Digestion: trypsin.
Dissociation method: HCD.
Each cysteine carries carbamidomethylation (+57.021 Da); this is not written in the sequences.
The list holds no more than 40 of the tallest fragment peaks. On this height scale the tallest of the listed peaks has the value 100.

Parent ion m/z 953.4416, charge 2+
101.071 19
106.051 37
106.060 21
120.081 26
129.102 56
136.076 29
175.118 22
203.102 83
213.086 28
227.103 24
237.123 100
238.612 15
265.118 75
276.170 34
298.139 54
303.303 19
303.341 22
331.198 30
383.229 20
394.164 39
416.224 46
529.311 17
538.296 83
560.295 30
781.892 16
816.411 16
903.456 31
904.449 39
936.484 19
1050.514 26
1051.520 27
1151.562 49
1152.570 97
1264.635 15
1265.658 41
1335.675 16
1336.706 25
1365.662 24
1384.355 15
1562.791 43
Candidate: TYEFSEEVQDSLFKPS
ID confidence: highly likely, 85%
Other candidates: nothing close
Intensity explained: 37%; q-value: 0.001; Order not shown by the fragments: T1-Y2, S5-F13
Peak assignments:
| m/z | ion |
|---|---|
| 106.051 | y1 +S |
| 203.102 | y2 +P |
| 331.198 | y3 +K |
| 1365.662 | y12 |
| 265.118 | b2 +TY |
| 394.164 | b3 +E |
| 903.456 | y8-H2O |
| 904.449 | y8-NH3 |
| 237.123 | a2 |
| 101.071 | immonium Q |
| 120.081 | immonium F |
| 136.076 | immonium Y |